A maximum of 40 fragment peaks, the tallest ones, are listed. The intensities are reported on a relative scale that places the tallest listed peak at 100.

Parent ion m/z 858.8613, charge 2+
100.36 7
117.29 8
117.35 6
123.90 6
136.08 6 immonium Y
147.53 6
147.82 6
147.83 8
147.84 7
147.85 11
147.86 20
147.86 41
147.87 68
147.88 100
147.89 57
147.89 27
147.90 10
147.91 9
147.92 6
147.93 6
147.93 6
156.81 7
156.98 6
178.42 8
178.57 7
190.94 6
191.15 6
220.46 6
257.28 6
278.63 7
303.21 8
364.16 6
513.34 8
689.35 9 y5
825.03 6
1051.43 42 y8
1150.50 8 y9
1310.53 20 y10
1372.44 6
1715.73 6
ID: GVSYC(+57.02)VSC(+57.02)DGFFYR
Reliability: fairly confident, 90%
Mass error: +0.5 ppm; Share of listed intensity explained: 14%; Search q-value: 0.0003; From protein: Thioredoxin reductase, putative (DVU_1457, Q72C27); Residues: 127-140

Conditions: organism=Nitratidesulfovibrio vulgaris str. Hildenborough. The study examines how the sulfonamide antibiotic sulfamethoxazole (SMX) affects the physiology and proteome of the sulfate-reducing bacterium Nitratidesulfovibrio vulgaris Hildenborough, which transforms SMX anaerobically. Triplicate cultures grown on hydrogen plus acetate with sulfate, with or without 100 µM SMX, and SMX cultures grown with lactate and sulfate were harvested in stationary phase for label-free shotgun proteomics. enzyme=trypsin. Fragmentation: HCD; instrument: Orbitrap Fusion.